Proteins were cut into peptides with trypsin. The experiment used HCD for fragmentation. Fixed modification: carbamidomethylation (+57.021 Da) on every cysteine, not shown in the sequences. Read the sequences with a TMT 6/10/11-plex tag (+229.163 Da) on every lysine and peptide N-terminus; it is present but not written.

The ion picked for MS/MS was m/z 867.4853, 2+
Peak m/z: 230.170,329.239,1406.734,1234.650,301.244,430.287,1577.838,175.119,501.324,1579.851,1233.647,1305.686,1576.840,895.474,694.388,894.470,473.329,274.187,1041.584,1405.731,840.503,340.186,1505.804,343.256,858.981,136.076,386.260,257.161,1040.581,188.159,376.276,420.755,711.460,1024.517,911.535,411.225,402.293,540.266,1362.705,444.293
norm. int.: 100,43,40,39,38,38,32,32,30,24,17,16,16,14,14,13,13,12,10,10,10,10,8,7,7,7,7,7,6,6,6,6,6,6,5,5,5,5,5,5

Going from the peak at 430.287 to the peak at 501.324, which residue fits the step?
The step is 71.037; alanine (A) has residue mass 71.037 and matches it.

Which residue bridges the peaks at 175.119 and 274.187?
The difference is 99.068, which corresponds to valine (V), residue mass 99.068.

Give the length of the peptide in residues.
It contains 14 residues.

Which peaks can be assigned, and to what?
175.119 y_1 +R; 274.187 y_2 +V; 444.293 y_4 +GL; 694.388 y_6 +YS; 894.470 y_8 +AE; 1233.647 y_11 +PLE; 1405.731 y_13 +TA; 329.239 b_1 +V; 430.287 b_2 +T; 501.324 b_3 +A; 711.460 b_5 +PL; 840.503 b_6 +E; 911.535 b_7 +A; 1040.581 b_8 +E; 257.161 y_2-NH3; 301.244 a_1; 402.293 a_2; 473.329 a_3; 340.186 internal PLE; 411.225 internal APLE; 540.266 internal PLEAE; 136.076 imm Y; 230.170 tag ion; 895.474 y_8 isotope

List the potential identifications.
VTAPLEAEYSGLVR [99%]